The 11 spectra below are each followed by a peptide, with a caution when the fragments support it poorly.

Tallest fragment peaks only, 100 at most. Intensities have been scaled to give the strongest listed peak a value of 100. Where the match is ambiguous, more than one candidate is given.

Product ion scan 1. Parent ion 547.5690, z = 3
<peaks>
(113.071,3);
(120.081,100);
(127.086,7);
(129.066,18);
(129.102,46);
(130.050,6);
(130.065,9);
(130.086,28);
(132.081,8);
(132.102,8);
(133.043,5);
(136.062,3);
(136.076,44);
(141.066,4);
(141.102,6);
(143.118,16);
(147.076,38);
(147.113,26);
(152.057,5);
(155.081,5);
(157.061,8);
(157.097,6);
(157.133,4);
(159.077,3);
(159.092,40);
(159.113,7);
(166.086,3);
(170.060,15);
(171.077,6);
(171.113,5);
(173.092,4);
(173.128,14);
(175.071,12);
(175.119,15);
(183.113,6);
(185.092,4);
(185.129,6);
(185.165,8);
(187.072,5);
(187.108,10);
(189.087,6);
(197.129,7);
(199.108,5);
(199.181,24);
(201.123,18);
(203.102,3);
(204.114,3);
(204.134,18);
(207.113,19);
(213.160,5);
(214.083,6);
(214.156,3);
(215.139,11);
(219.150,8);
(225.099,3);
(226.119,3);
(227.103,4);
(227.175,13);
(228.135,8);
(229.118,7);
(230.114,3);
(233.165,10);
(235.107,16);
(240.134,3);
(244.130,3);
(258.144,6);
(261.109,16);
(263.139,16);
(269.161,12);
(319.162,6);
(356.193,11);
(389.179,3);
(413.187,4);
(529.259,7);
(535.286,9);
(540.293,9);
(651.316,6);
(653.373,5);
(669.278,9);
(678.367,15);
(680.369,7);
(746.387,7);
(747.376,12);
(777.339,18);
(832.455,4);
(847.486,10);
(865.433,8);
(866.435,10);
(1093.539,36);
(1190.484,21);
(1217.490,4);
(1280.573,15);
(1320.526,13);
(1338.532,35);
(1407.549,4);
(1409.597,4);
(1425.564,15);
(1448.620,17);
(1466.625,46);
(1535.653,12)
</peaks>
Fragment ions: -
Candidate sequences: unassigned

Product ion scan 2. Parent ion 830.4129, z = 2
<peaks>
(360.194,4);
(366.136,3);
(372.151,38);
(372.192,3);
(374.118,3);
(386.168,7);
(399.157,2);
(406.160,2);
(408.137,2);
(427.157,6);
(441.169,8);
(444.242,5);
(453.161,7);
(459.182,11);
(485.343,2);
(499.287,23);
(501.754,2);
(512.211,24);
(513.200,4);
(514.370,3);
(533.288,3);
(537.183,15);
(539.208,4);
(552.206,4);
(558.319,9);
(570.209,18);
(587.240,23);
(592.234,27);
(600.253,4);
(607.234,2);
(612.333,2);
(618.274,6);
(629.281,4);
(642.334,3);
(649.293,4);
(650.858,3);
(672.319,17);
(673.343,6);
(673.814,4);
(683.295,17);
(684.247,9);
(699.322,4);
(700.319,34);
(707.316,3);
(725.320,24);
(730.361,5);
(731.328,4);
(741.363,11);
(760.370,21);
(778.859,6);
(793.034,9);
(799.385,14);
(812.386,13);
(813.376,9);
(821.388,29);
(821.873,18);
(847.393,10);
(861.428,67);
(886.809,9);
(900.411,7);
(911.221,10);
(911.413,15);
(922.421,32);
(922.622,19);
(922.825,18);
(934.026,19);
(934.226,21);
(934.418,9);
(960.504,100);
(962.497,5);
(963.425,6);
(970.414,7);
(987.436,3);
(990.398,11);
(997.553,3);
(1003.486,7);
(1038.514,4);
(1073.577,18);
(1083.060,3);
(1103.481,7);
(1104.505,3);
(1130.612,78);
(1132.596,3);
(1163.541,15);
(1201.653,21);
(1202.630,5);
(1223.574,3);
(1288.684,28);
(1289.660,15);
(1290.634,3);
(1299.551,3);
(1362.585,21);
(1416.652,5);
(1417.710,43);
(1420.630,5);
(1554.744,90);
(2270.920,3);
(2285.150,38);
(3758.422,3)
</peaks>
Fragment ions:
  558.319 y6
  673.343 y7
  760.370 y8
  861.428 y9
  960.504 y10
  1073.577 y11
  1130.612 y12
  1201.653 y13
  1288.684 y14
  1417.710 y15
  372.151 b3
  459.182 b4
  587.240 b6
  700.319 b7
  799.385 b8
  1416.652 b15
  441.169 b4-H2O
  512.211 b5-H2O
  513.200 b5-NH3
  570.209 b6-NH3
  683.295 b7-NH3
Candidate sequences:
#1 [Carbamidomethyl]-GQESAGIVTSDGSAVPK (70%)

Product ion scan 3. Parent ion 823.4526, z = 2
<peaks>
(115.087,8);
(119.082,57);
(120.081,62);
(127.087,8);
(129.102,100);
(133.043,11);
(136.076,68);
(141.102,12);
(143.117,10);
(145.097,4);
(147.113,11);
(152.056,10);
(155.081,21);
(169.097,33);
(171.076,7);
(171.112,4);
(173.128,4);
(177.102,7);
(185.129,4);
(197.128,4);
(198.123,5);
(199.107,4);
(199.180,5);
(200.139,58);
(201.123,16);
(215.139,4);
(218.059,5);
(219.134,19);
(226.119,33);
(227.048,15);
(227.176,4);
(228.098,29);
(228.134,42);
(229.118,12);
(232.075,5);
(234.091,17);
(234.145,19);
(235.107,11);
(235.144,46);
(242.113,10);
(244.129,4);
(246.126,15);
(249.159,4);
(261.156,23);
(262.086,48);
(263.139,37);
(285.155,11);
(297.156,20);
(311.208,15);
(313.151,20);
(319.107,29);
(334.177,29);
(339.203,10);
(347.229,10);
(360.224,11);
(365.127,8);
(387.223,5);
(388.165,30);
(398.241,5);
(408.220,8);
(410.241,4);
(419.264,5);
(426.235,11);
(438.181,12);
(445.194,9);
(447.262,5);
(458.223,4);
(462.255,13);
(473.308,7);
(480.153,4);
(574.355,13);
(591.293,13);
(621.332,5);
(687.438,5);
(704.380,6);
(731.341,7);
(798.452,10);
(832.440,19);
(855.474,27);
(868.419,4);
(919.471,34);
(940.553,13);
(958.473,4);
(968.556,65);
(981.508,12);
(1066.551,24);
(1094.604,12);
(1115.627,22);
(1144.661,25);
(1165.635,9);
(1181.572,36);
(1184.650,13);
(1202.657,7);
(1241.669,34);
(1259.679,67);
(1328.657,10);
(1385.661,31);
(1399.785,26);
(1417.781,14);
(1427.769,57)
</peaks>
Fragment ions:
  219.134 y2
  387.223 y4
  263.139 b2
  334.177 b3
  447.262 b4
  798.452 b7
  855.474 b8
  968.556 b9
  1115.627 b10
  1202.657 b11
  1259.679 b12
  1427.769 b14
  201.123 y2-H2O
  426.235 y5-H2O
  1184.650 b11-H2O
  1241.669 b12-H2O
  621.332 b12-H2O 2+
  235.144 a2
  419.264 a4
  226.119 int(GPA)
  242.113 int(SGP)
  313.151 int(SGPA)
  339.203 int(GPAI)
  120.081 imm. F
  136.076 imm. Y
Candidate sequences:
#1 VYAILTHGIFSGPAIS (99%)
Share of listed intensity explained: 37%

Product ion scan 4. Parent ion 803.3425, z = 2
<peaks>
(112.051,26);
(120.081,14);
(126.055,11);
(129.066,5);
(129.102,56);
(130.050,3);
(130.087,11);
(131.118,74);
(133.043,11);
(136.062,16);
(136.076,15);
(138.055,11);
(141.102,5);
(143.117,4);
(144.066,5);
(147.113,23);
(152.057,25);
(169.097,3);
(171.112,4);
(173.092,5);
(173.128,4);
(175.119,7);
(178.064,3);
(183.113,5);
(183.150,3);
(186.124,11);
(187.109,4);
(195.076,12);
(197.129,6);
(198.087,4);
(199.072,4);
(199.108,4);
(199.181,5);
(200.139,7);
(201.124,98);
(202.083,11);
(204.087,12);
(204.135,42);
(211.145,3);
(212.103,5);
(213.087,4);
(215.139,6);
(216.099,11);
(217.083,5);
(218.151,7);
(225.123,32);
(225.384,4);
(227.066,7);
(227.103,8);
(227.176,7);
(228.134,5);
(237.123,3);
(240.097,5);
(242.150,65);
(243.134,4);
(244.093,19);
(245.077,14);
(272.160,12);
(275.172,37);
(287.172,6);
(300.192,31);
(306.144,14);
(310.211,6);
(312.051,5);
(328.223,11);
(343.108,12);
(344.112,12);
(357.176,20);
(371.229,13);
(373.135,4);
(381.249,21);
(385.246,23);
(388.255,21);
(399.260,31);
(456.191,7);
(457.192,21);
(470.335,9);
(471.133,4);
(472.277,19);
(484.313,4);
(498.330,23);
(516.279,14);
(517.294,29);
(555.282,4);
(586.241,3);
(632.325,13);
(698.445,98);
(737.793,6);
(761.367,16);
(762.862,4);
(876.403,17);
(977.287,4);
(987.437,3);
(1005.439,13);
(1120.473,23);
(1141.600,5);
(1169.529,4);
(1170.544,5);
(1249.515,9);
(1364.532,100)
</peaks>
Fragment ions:
  147.113 y1
  204.135 y2
  275.172 y3
  388.255 y4
  517.294 y5
  632.325 y6
  761.367 y7
  876.403 y8
  1005.439 y9
  1120.473 y10
  1249.515 y11
  1364.532 y12
  242.150 b2
  357.176 b3
  129.102 y1-H2O
  130.087 y1-NH3
  186.124 y2-H2O
  187.109 y2-NH3
  371.229 y4-NH3
  987.437 y9-H2O
  737.793 y13-H2O 2+
  225.123 b2-NH3
  373.135 int(QDE)
Candidate sequences:
#1 LQDEDEDEDELAGK (99%)
Share of listed intensity explained: 37%; Protein match: Wolframin (Wfs1, P56695); Location: 266-279

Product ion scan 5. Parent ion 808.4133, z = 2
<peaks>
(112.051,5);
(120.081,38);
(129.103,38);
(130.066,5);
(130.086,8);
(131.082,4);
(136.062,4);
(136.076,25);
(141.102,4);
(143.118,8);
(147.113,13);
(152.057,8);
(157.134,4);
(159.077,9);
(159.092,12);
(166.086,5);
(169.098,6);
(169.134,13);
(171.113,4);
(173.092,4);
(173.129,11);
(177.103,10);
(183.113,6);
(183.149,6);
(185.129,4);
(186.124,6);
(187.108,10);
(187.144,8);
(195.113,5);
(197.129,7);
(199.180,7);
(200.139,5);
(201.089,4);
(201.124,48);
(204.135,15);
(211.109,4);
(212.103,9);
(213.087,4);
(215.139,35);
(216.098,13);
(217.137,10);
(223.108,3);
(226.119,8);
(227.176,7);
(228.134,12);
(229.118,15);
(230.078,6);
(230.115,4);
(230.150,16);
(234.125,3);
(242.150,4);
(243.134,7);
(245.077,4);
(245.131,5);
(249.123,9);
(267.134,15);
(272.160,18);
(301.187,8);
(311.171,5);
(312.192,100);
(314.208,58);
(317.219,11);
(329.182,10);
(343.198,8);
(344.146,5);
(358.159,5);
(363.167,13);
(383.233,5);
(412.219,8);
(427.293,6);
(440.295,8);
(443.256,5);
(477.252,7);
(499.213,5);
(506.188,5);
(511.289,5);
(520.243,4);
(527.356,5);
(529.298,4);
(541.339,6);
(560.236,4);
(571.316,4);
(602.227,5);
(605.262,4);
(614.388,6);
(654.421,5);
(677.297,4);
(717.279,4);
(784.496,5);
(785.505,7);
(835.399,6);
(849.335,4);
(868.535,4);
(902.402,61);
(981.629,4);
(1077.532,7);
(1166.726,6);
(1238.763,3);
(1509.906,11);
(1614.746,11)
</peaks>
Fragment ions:
  215.139 y2
  312.192 y3
  440.295 y4
  541.339 y5
  654.421 y6
  229.118 b2
  344.146 b3
  605.262 b5
  849.335 b7
  197.129 y2-H2O
  571.316 y10-NH3 2+
  211.109 b2-H2O
  717.279 b6-NH3
  201.124 a2
  358.159 int(EDI)
  506.188 int(EDNF)
  120.081 imm. F
Candidate sequences:
#1 VEDNFEDIITKPPV (99%)
Share of listed intensity explained: 29%; Protein match: Cytoplasmic dynein 1 light intermediate chain 1 (Dync1li1, Q8R1Q8); Location: 345-358

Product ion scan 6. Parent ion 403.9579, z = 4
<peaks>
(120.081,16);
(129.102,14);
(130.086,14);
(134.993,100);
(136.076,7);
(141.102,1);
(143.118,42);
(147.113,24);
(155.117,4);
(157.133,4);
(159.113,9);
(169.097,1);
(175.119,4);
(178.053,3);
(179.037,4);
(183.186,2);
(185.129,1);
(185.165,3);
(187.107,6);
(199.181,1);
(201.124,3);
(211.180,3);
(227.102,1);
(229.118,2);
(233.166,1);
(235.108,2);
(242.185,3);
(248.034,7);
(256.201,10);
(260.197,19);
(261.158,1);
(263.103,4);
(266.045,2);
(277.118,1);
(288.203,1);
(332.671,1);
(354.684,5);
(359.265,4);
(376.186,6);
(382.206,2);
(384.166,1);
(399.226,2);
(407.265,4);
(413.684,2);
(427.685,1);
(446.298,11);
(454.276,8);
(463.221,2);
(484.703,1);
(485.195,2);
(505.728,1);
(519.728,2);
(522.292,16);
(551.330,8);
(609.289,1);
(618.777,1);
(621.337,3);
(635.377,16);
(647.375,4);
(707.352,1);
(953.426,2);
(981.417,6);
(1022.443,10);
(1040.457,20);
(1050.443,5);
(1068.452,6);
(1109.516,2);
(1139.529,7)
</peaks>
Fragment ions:
  147.113 y1
  260.197 y2
  359.265 y3
  446.298 y4
  981.417 b9
  1068.452 b10
  129.102 y1-H2O
  130.086 y1-NH3
  242.185 y2-H2O
  1050.443 b10-H2O
  187.107 a2
  953.426 a9
  1040.457 a10
Candidate sequences:
#1 VDQSILTGESVSVIK, carrying a calcium ion in place of two protons (+37.947 Da) at an undetermined site (40%)

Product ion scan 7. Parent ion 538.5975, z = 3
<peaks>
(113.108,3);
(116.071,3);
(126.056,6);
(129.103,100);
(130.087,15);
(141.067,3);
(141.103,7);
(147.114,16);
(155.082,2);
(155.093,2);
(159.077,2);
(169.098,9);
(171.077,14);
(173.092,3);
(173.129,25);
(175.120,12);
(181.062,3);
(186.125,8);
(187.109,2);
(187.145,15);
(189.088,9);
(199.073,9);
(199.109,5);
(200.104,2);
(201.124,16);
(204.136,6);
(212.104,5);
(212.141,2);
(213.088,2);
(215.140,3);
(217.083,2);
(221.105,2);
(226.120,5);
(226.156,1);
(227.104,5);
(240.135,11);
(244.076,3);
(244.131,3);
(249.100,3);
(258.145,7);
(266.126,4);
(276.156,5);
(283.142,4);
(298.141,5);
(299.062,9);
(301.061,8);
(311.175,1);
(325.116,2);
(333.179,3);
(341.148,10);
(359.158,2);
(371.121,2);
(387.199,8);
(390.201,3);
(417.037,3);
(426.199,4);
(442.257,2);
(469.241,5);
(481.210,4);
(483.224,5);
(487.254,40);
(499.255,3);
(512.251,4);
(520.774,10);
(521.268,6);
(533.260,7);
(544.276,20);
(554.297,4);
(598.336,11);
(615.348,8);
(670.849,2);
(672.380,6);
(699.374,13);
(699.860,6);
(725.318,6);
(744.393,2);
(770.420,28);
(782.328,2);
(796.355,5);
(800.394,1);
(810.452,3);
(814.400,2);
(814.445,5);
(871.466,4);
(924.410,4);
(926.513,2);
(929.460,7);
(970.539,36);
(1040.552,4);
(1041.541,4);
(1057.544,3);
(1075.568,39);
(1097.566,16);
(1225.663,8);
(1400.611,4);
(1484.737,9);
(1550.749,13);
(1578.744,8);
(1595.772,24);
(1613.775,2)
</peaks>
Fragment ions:
  147.114 y1
  276.156 y2
  390.201 y3
  487.254 y4
  244.131 y4 2+
  672.380 y5
  871.466 y7
  1097.566 y9
  1225.663 y10
  670.849 y11 2+
  1484.737 y13
  217.083 b2
  129.103 y1-H2O
  130.087 y1-NH3
  258.145 y2-H2O
  469.241 y4-H2O
  199.073 b2-H2O
  371.121 b4-H2O
  725.318 b7-H2O
  796.355 b8-H2O
  924.410 b9-H2O
  189.088 a2
  298.141 int(PEA)
  341.148 int(PNE)
  426.199 int(PEAQ)
Candidate sequences:
#1 ESGDKPEAQK[Carbamidomethyl]PNEK (65%)
#2 ESGDK[Carbamidomethyl]PEAQKPNEK (5%)
Too few site-determining ions to place the modification firmly.

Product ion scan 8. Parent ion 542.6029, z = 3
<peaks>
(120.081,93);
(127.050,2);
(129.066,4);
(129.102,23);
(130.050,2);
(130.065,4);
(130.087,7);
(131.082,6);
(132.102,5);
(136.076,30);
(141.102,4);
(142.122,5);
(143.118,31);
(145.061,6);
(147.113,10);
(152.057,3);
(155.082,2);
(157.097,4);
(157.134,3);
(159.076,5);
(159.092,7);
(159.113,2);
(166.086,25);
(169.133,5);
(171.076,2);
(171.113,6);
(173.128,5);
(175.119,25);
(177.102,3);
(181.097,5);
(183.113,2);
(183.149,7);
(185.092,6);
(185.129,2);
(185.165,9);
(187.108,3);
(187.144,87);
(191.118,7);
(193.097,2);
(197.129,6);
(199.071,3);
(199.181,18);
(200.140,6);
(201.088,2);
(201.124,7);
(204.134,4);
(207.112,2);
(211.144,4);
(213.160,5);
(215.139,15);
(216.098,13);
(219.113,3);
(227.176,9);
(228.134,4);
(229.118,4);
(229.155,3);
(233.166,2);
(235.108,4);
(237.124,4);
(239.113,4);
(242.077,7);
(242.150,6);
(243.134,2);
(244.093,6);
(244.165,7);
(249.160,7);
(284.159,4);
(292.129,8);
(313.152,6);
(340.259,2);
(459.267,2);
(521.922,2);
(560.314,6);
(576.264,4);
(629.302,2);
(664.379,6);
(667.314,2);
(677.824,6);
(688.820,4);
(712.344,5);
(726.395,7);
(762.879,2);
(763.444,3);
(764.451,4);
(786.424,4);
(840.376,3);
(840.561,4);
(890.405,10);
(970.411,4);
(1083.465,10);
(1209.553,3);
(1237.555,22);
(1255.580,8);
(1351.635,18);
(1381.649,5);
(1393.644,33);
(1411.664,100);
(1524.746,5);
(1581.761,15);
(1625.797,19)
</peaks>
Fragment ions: -
Candidate sequences: unassigned

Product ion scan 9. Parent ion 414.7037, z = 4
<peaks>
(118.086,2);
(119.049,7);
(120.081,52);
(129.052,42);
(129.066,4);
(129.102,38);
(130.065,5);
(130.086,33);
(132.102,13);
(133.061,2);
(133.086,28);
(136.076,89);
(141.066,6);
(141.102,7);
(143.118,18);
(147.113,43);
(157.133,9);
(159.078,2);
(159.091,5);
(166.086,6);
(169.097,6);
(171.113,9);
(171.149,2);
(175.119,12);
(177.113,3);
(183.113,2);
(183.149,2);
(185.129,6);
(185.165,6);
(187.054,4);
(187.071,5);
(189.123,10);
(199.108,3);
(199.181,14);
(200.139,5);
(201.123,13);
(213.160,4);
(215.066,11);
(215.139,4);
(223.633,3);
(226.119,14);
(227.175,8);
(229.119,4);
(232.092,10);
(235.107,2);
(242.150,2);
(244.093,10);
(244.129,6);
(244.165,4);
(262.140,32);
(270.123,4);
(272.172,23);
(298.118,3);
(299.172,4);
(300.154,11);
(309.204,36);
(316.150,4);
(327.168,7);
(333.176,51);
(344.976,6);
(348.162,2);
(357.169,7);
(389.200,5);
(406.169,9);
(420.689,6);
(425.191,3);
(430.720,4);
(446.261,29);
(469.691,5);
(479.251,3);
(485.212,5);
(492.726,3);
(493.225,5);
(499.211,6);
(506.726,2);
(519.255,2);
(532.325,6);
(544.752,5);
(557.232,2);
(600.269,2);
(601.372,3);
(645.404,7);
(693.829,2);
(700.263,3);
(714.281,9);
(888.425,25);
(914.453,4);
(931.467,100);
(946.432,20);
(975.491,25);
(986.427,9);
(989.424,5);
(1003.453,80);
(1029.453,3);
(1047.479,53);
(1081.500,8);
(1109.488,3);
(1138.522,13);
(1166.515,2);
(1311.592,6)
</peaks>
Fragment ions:
  147.113 y1
  262.140 y2
  333.176 y3
  446.261 y4
  223.633 y4 2+
  989.424 y8
  544.752 y9 2+
  693.829 y12 2+
  199.108 b2
  327.168 b4
  1047.479 b10
  129.102 y1-H2O
  130.086 y1-NH3
  244.129 y2-H2O
  316.150 y3-NH3
  600.269 y10-NH3 2+
  171.113 a2
  242.150 a3
  299.172 a4
  226.119 int(PAG)
  300.154 int(LAD)
  136.076 imm. Y
Candidate sequences:
#1 TPAGLQVLNDYLADK with a calcium ion in place of two protons (+37.947 Da); the site is not settled (90%)

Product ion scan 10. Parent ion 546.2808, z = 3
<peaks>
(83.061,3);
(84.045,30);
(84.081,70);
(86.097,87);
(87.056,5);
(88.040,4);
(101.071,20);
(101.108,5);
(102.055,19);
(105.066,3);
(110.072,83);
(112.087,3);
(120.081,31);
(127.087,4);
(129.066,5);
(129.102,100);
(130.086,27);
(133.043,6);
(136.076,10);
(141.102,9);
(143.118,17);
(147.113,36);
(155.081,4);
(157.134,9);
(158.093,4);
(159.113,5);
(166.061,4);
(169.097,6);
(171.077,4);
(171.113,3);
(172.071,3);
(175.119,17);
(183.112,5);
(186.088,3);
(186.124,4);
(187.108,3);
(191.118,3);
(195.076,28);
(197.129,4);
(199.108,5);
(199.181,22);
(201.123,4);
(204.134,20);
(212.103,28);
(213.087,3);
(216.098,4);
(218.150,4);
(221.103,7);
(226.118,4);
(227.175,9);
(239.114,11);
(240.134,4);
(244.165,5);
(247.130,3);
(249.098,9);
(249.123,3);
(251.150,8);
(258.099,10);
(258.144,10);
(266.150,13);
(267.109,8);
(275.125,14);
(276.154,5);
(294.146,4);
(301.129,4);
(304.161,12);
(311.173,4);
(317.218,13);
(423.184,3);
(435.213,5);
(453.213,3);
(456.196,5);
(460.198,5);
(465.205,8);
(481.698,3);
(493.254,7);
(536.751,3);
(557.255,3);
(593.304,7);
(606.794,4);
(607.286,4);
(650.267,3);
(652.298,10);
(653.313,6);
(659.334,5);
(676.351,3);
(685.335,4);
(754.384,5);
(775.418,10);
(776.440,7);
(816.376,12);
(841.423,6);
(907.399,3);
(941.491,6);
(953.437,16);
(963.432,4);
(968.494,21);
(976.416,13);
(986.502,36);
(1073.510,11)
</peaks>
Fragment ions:
  147.113 y1
  218.150 y2
  183.112 y3 2+
  240.134 y4 2+
  593.304 y5
  607.286 y11 2+
  685.335 y12 2+
  129.102 y1-H2O
  130.086 y1-NH3
  201.123 y2-NH3
  101.108 a1
  84.081 imm. K-NH3
  87.056 imm. N
  110.072 imm. H
  112.087 imm. R-NH3
  120.081 imm. F
Candidate sequences:
#1 KHRSSHAHTNNFAK via the M+2 peak (80%)

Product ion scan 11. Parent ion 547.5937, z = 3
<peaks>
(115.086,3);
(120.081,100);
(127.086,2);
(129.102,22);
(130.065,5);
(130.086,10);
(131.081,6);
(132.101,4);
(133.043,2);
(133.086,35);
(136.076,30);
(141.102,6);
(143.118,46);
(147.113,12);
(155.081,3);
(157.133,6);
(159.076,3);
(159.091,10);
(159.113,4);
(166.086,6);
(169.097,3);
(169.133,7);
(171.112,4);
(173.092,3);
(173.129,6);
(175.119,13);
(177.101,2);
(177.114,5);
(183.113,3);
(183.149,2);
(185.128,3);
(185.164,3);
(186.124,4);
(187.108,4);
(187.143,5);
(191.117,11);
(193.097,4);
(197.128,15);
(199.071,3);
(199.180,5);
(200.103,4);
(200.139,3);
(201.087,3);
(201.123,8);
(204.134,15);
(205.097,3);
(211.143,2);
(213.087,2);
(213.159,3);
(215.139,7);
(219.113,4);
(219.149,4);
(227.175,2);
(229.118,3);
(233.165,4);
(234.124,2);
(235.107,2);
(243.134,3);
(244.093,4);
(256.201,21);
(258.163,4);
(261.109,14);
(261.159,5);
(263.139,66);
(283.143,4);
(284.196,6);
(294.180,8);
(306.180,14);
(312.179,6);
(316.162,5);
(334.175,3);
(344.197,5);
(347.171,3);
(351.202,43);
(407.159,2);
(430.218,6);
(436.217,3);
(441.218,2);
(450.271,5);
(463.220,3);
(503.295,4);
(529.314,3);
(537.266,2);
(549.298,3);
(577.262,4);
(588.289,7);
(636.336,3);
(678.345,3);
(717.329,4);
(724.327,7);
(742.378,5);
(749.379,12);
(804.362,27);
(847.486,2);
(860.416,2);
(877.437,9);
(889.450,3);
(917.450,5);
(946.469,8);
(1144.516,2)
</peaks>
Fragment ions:
  175.119 y1
  312.179 y2
  441.218 y3
  588.289 y4
  717.329 y5
  804.362 y6
  917.450 y7
  171.112 b1
  334.175 b2
  463.220 b3
  577.262 b4
  724.327 b5
  316.162 b2-H2O
  143.118 a1
  306.180 a2
  407.159 int(YEN)
  120.081 imm. F
  136.076 imm. Y
Candidate sequences:
#1 [Carbamidomethyl]-LYENFISEFEHR (75%)

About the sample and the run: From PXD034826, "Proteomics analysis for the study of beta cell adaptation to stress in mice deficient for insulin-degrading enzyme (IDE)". The sample was sourced from Mus musculus. Proteolytic enzyme: trypsin. The instrument in this experiment was timsTOF. Multiply charged fragments may be listed at their singly charged m/z, since the data were charge-deconvoluted.